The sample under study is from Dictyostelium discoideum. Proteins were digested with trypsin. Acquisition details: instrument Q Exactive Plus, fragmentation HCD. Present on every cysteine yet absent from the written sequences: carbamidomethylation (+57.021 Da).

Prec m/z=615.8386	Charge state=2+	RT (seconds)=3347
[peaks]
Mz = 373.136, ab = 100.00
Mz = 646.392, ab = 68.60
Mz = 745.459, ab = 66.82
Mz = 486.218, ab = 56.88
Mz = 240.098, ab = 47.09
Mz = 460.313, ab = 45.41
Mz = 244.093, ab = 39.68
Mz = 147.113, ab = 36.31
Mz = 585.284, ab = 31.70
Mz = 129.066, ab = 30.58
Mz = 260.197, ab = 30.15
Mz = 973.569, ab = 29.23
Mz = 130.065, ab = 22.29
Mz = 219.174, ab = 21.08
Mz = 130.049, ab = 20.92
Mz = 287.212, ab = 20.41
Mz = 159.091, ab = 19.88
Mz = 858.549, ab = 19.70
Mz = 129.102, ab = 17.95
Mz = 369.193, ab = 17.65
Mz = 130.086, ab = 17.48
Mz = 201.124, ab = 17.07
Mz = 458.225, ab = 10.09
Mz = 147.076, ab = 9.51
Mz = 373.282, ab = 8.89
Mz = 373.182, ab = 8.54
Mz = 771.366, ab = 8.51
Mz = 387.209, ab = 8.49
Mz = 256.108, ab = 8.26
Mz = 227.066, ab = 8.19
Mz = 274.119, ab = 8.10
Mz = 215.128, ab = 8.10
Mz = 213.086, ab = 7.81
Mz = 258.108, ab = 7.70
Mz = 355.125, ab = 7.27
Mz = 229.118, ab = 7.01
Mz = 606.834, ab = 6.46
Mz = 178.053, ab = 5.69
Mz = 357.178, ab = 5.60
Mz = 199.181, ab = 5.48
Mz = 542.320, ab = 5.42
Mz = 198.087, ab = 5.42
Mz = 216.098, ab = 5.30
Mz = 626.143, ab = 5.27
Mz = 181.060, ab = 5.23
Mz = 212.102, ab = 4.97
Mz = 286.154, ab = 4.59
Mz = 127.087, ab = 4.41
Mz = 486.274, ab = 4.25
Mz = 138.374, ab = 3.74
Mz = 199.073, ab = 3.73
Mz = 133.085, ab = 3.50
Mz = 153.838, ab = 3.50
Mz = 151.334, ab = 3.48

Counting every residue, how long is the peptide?
Residue count: 10.

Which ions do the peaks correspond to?
373.136 b3+
646.392 y5+
745.459 y6+
486.218 b4+
240.098 b2-H2O+
460.313 y4+
244.093 int QD
147.113 y1+
585.284 b5+
260.197 y2+
973.569 y8+
130.049 b1+
159.091 Imm-W
858.549 y7+
129.102 y1-H2O+
130.086 y1-NH3+
201.124 int SI
458.225 a4+
373.282 y3+
771.366 b6+
256.108 int WS-H2O
274.119 int WS
258.108 b2+
355.125 b3-H2O+
229.118 int DL
606.834 precursor-H2O++
357.178 int QDL
542.320 y9-H2O++
216.098 int QD-CO
286.154 int VW
486.274 int LVWS

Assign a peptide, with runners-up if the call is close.
1. (ac)-SQDLVWSIIK 0.99

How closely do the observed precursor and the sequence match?
The theoretical value, m/z 615.8401, yields a relative error of -2.4 ppm.

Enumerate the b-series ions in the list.
b1, b2, b3, b4, b5 and b6.

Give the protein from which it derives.
Large ribosomal subunit protein eL28 (rpl28, Q9GS21), residues 2 to 11.

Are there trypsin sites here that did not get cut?
None were missed.